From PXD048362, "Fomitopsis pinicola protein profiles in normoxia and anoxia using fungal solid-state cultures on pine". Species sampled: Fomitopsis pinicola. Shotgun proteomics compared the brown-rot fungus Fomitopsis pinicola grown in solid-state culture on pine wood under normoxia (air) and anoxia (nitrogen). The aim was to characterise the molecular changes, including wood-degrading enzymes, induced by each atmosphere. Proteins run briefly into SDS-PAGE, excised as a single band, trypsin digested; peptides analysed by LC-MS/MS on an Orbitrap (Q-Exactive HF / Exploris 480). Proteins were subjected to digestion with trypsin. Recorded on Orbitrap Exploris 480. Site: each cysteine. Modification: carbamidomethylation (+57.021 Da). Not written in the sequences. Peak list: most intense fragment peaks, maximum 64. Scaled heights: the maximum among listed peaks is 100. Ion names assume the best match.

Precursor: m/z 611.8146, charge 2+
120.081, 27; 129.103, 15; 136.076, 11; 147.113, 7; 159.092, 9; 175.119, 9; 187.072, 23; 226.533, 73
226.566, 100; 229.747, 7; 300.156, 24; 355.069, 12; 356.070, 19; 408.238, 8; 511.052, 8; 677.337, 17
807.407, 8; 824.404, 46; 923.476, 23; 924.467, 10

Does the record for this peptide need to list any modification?
No, none to report.

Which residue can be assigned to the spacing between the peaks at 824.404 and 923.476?
Observed 99.072, residue mass 99.068, matched to valine (V).

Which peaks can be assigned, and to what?
175.119: y1 +R, 677.337: y5, 824.404: y6 +F, 923.476: y7 +V, 187.072: b2 +DA, 300.156: b3 +L, 120.081: imm F, 159.092: imm W

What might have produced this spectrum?
DALVFTWNTR
Probability correct: 0.99

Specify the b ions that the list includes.
b2 and b3.

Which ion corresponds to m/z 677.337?
m/z 677.337 is labelled y5, which refers to the last 5 residues (TWNTR), charge 1+.

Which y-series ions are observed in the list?
y1, y5, y6 and y7.